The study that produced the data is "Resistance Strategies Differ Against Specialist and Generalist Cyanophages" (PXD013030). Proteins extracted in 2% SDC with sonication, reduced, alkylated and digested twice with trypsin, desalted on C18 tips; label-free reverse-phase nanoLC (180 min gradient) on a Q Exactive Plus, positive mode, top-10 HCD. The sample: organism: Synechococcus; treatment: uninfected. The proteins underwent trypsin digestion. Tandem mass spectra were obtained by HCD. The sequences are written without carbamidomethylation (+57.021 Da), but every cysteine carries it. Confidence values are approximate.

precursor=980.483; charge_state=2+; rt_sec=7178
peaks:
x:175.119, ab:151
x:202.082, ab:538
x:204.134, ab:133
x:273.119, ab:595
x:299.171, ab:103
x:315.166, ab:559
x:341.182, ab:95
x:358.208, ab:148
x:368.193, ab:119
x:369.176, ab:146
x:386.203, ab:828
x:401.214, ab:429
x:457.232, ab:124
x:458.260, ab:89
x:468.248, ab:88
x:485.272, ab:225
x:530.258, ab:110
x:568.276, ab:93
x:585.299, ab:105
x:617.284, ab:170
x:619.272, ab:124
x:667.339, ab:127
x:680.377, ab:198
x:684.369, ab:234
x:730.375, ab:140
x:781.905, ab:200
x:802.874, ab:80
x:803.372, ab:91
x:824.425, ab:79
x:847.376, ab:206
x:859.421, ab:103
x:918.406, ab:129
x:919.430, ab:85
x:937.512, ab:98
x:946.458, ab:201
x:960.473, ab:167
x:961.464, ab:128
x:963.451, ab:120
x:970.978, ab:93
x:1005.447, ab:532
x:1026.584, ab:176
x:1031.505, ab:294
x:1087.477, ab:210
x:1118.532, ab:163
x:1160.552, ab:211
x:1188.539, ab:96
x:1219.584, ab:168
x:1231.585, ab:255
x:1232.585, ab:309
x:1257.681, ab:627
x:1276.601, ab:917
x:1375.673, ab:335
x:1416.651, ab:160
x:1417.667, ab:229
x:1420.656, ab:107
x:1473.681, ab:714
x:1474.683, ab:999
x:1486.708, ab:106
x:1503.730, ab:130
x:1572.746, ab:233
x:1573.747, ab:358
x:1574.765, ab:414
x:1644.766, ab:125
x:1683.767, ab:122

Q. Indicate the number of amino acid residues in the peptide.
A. Peptide length = 20 residues.

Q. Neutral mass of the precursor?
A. M = (m/z − 1.00728) × 2 = 1958.951 Da.

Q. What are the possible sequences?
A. SNAIAQVGTISAGNDEEVGK
Confidence: 0.99

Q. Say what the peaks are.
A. 1276.60 is y13 | 386.20 is b4 | 273.12 is b3 | 202.08 is b2 | 1005.45 is y10 | 1574.77 is y16 | 1375.67 is y14 | 684.37 is b7 | 847.38 is y8 | 1219.58 is y12 | 1118.53 is y11 | 358.21 is a4 | 369.18 is b4-NH3 | 204.13 is y2 | 1503.73 is y15 | 667.34 is b7-NH3 | 368.19 is b4-H2O | 1486.71 is y15-NH3 | 585.30 is b6 | 299.17 is int. NAI | 937.51 is b10-H2O | 568.28 is b6-NH3 | 824.43 is b9-H2O